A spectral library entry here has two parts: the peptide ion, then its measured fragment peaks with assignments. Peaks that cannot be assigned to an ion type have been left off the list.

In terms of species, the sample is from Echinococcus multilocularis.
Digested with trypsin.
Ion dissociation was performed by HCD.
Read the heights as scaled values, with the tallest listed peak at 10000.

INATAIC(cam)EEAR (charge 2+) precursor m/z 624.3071
m/z 102.056 I 1481 = Imm-E / m/z 133.043 I 660 = Imm-C(cam) / m/z 155.082 I 646 = int(AT-H2O) / m/z 158.092 I 1780 = y1-NH3 / m/z 173.092 I 1136 = int(AT) / m/z 175.119 I 3562 = y1 / m/z 186.087 I 1525 = int(NA) / m/z 200.139 I 2119 = a2
m/z 211.108 I 2251 = b2-NH3 / m/z 226.119 I 2239 = int(ATA-H2O) / m/z 228.134 I 10000 = b2 / m/z 244.129 I 2126 = int(ATA) / m/z 246.156 I 3574 = y2 / m/z 290.081 I 882 = int(C(cam)E) / m/z 299.171 I 2795 = b3 / m/z 358.173 I 719 = y3-NH3
m/z 375.200 I 1260 = y3 / m/z 382.211 I 886 = b4-H2O / m/z 383.195 I 693 = b4-NH3 / m/z 389.182 I 1837 = y6++ / m/z 466.216 I 809 = y8-H2O++ / m/z 504.240 I 1643 = y4 / m/z 664.272 I 7573 = y5 / m/z 777.356 I 6631 = y6
m/z 848.393 I 8530 = y7 / m/z 949.441 I 6621 = y8 / m/z 1002.462 I 839 = b9 / m/z 1020.478 I 6650 = y9 / m/z 1134.524 I 1885 = y10
Confidence: 0.99

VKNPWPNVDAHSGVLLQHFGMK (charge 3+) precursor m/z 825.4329
m/z 184.108 I 886 = int(NP-CO) / m/z 211.144 I 1699 = b2-NH3 / m/z 212.103 I 2878 = int(NP) / m/z 228.171 I 6328 = b2 / m/z 256.145 I 2935 = int(PW-CO) / m/z 284.139 I 3569 = int(PW) / m/z 311.172 I 1089 = int(PNV) / m/z 325.188 I 1156 = b3-NH3
m/z 335.175 I 1610 = y3 / m/z 342.214 I 6719 = b3 / m/z 398.182 I 2639 = int(NPW) / m/z 426.197 I 2227 = int(PNVD) / m/z 482.243 I 2944 = y4 / m/z 619.304 I 2725 = y5 / m/z 634.291 I 1161 = int(PNVDAH) / m/z 730.337 I 843 = y6-NH3
m/z 747.359 I 1388 = y6 / m/z 860.451 I 1802 = y7 / m/z 916.467 I 1934 = y17-H2O++ / m/z 925.473 I 10000 = y17++ / m/z 973.539 I 2170 = y8 / m/z 1010.004 I 1064 = y18-NH3++ / m/z 1018.518 I 1646 = y18++ / m/z 1067.035 I 2009 = y19++
m/z 1129.620 I 2527 = y10 / m/z 1216.652 I 3359 = y11 / m/z 1353.698 I 1581 = y12 / m/z 1424.756 I 1104 = y13 / m/z 1539.784 I 988 = y14 / m/z 1849.961 I 1184 = y17
Confidence: 0.99

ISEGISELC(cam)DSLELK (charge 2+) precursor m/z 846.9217
m/z 129.103 I 2529 = y1-H2O / m/z 130.086 I 1125 = y1-NH3 / m/z 133.043 I 676 = Imm-C(cam) / m/z 143.118 I 1797 = int(GI-CO) / m/z 147.113 I 2172 = y1 / m/z 171.113 I 791 = int(GI) / m/z 173.129 I 2551 = a2 / m/z 183.113 I 2561 = b2-H2O
m/z 187.071 I 1644 = int(EG) / m/z 189.087 I 1057 = int(SE-CO) / m/z 199.072 I 1403 = int(SE-H2O) / m/z 201.123 I 4297 = b2 / m/z 217.082 I 3096 = int(SE) / m/z 243.134 I 697 = int(EL) / m/z 256.093 I 744 = int(SEG-H2O) / m/z 258.145 I 705 = int(GIS)
m/z 260.197 I 2507 = y2 / m/z 274.102 I 6787 = int(SEG) / m/z 276.065 I 562 = int(C(cam)D) / m/z 300.156 I 830 = int(EGI) / m/z 312.155 I 2162 = b3-H2O / m/z 330.166 I 1615 = b3 / m/z 359.193 I 3391 = a4 / m/z 363.096 I 652 = int(C(cam)DS)
m/z 369.177 I 2407 = b4-H2O / m/z 371.230 I 1476 = y3-H2O / m/z 387.188 I 4849 = b4 / m/z 389.150 I 554 = int(LC(cam)D) / m/z 389.240 I 1427 = y3 / m/z 472.276 I 2368 = a5 / m/z 476.180 I 533 = int(LC(cam)DS) / m/z 482.259 I 640 = b5-H2O
m/z 500.268 I 519 = b5 / m/z 502.323 I 964 = y4 / m/z 589.356 I 2759 = y5 / m/z 704.384 I 1788 = y6 / m/z 864.414 I 4543 = y7 / m/z 977.498 I 4480 = y8 / m/z 1088.521 I 693 = y9-H2O / m/z 1106.540 I 2410 = y9
m/z 1175.559 I 653 = y10-H2O / m/z 1193.572 I 10000 = y10 / m/z 1306.656 I 875 = y11 / m/z 1363.679 I 1819 = y12
Confidence: 0.99

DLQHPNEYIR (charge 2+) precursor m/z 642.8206
m/z 101.071 I 1713 = Imm-Q / m/z 102.055 I 169 = Imm-E / m/z 110.072 I 5996 = Imm-H / m/z 112.087 I 174 = Imm-R-NH3 / m/z 136.076 I 452 = Imm-Y / m/z 158.092 I 181 = y1-NH3 / m/z 175.119 I 1481 = y1 / m/z 201.123 I 2482 = a2
m/z 212.103 I 187 = int(PN) / m/z 229.118 I 990 = b2 / m/z 235.119 I 327 = int(HP) / m/z 238.130 I 215 = int(QH-CO) / m/z 266.124 I 202 = int(QH) / m/z 271.177 I 161 = y2-NH3 / m/z 341.145 I 292 = int(PNE) / m/z 357.177 I 482 = b3
m/z 396.206 I 293 = y6++ / m/z 451.265 I 582 = y3 / m/z 455.730 I 774 = y7-H2O++ / m/z 464.734 I 1168 = y7++ / m/z 466.241 I 714 = a4 / m/z 494.235 I 740 = b4 / m/z 504.205 I 317 = int(PNEY) / m/z 519.761 I 341 = y8-H2O++
m/z 520.253 I 682 = y8-NH3++ / m/z 580.305 I 276 = y4 / m/z 585.311 I 161 = y9++ / m/z 634.312 I 377 = p-NH3++ / m/z 677.329 I 256 = y5-NH3 / m/z 694.353 I 540 = y5 / m/z 774.379 I 393 = y6-NH3 / m/z 791.404 I 10000 = y6
m/z 928.463 I 2303 = y7 / m/z 997.435 I 211 = b8 / m/z 1039.499 I 226 = y8-NH3 / m/z 1056.530 I 355 = y8
Confidence: 0.99

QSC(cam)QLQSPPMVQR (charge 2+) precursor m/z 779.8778
m/z 133.043 I 2782 = Imm-C(cam) / m/z 158.093 I 503 = y1-NH3 / m/z 175.119 I 2834 = y1 / m/z 198.087 I 2281 = b2-H2O / m/z 199.072 I 595 = b2-NH3 / m/z 216.098 I 1163 = b2 / m/z 242.149 I 438 = int(QL) / m/z 289.096 I 2437 = int(C(cam)Q)
m/z 303.177 I 1607 = y2 / m/z 358.118 I 668 = b3-H2O / m/z 359.102 I 970 = b3-NH3 / m/z 364.198 I 519 = y6++ / m/z 376.130 I 2040 = b3 / m/z 402.183 I 500 = int(C(cam)QL) / m/z 402.245 I 1027 = y3 / m/z 486.176 I 903 = b4-H2O
m/z 487.163 I 2616 = b4-NH3 / m/z 489.214 I 446 = int(SC(cam)QL) / m/z 599.257 I 567 = b5-H2O / m/z 600.244 I 1327 = b5-NH3 / m/z 630.342 I 1023 = y5 / m/z 710.363 I 629 = y6-NH3 / m/z 727.394 I 10000 = y6 / m/z 770.876 I 2427 = p-H2O++
m/z 814.424 I 7342 = y7 / m/z 924.462 I 680 = y8-H2O / m/z 925.450 I 1485 = y8-NH3 / m/z 942.479 I 5903 = y8 / m/z 1055.570 I 2532 = y9 / m/z 1183.625 I 1056 = y10
Confidence: 0.99